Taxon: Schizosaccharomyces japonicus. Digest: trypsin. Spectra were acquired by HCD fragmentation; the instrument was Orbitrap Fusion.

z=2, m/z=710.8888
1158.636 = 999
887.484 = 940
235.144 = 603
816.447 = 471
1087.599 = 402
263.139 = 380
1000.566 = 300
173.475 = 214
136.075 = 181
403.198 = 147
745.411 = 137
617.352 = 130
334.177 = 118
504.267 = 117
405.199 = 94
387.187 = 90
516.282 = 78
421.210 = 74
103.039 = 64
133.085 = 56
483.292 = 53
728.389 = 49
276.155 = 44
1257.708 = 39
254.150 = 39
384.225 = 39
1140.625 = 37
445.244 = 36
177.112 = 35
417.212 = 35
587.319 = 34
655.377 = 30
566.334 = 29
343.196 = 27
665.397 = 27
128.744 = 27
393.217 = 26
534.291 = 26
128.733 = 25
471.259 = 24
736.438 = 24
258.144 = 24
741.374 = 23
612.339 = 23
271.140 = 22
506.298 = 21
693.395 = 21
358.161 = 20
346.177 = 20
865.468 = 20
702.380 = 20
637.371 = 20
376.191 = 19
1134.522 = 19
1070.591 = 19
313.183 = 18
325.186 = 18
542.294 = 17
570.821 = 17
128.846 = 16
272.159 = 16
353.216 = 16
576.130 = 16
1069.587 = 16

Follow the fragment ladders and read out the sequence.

Precursor (2+) at m/z 710.8888: neutral mass 1419.763 Da.

y ions read from the C-terminal end; the starting point is water plus a proton (19.018):
y2 276.155: +257.137 = a mass that would fit E + K, or R + T
y3 405.199: +129.044 = E
y4 504.267: +99.068 = V
y5 617.352: +113.085 = L/I
y6 745.411: +128.059 = Q
y7 816.447: +71.036 = A
y8 887.484: +71.037 = A
y9 1000.566: +113.082 = L/I
y10 1087.599: +87.033 = S
y11 1158.636: +71.037 = A
y12 1257.708: +99.072 = V
Subtract the last y ion from the whole peptide (MH+): 163.06 = Y

b ladder, read from the N-terminal end, beginning with a proton (1.007):
b2 263.139: +262.132 = a mass that would fit V + Y
b3 334.177: +71.038 = A
b4 421.210: +87.033 = S
b5 534.291: +113.081 = L/I

Sequence with mass gaps: YVASLAAQLVE{257.137}. Each L may be isoleucine.

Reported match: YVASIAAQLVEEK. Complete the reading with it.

EK weighs 257.138, for the gap of 257.137.
The peptide's calculated mass is 1419.761 Da.

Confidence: 99%
Fragment annotation: imm Y = 136.08, a2 = 235.14, internal ASI-H2O = 254.15, y2-H2O = 258.14, b2 = 263.14, internal AAQ = 271.14, internal ASI = 272.16, y2 = 276.16, b3 = 334.18, internal ASIA = 343.20, internal VEE = 358.16, internal IAAQ = 384.23, y3-H2O = 387.19, b4-H2O = 403.20, y3 = 405.20, b4 = 421.21, y4 = 504.27, a5 = 506.30, b5-H2O = 516.28, b5 = 534.29, y11-H2O++ = 570.82, b6-H2O = 587.32, y5 = 617.35, prec-NH3++ = 702.38, y6-NH3 = 728.39, y6 = 745.41, y7 = 816.45, y8 = 887.48, y9 = 1000.57, y10-H2O = 1069.59, y10-H2O 13C = 1070.59, y10 = 1087.60, y11-H2O = 1140.63, y11 = 1158.64, y12 = 1257.71